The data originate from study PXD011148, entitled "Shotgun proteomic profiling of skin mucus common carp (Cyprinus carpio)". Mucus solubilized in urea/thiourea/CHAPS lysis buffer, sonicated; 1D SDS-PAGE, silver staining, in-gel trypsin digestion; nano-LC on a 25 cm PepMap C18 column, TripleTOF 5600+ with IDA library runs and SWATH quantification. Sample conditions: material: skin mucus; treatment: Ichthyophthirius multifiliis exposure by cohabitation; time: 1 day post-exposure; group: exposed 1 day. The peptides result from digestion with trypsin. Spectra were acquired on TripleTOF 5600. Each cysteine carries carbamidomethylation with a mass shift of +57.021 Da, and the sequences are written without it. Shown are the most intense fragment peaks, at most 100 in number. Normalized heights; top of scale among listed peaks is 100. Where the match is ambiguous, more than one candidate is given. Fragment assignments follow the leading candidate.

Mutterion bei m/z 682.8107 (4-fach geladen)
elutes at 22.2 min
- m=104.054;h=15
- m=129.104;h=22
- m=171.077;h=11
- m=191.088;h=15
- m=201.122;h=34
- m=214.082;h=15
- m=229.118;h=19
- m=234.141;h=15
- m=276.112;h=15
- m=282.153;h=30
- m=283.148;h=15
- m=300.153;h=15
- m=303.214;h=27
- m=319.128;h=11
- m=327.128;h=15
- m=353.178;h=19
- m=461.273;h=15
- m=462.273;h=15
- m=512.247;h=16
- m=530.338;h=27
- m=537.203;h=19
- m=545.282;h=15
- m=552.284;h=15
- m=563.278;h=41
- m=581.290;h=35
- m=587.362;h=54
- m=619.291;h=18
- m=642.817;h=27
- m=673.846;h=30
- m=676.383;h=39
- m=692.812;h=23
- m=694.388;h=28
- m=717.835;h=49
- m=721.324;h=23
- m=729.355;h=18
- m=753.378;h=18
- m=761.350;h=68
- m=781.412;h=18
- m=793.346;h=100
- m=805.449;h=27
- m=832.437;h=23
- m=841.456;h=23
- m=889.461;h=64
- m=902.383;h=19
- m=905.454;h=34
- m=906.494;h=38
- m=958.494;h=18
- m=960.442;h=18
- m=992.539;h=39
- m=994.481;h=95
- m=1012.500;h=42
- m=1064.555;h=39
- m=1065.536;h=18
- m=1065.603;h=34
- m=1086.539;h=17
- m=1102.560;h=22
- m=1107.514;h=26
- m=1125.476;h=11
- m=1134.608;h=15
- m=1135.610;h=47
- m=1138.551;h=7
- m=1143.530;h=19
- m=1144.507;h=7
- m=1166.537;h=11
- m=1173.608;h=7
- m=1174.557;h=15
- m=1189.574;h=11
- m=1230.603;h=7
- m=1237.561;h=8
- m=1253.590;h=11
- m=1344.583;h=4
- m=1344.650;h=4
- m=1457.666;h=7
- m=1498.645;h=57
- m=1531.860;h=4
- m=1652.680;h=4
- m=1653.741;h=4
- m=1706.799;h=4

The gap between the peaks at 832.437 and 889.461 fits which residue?
Difference 57.024, in line with glycine (G) (residue mass 57.021).

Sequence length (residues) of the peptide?
It contains 29 residues.

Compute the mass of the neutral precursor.
Mass (neutral) 2727.214 Da, computed as (m/z − 1.00728) × 4.

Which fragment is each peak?
104.054 = immonium M, 129.104 = y1-18, 201.122 = internal-IS, 300.153 = b3-17, 303.214 = y2, 530.338 = y5, 563.278 = b5-18, 581.290 = b5, 587.362 = y6, 619.291 = y14^2, 692.812 = y15^2, 694.388 = b6, 721.324 = y16^2, 761.350 = y18-64^2, 781.412 = b7, 793.346 = y18^2, 832.437 = y9, 889.461 = y10, 902.383 = y20^2, 994.481 = b10-18, 1012.500 = b10, 1086.539 = y13-64, 1143.530 = b11, 1237.561 = y14, 1498.645 = y17

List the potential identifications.
1) KTSYTISSGSMSGGM(ox)SGGM(ox)GGGMGGGIRK, probability 95%

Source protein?
Keratin 5 (A0A8C1TC95), residues 6 to 34 (shared; other genes: 4).

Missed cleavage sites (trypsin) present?
Yes; the enzyme missed 2, after K1 and R28.

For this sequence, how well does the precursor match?
The m/z calculates to 682.8094, so the error is +1.9 ppm.

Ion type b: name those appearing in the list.
b5, b6, b7, b10 and b11.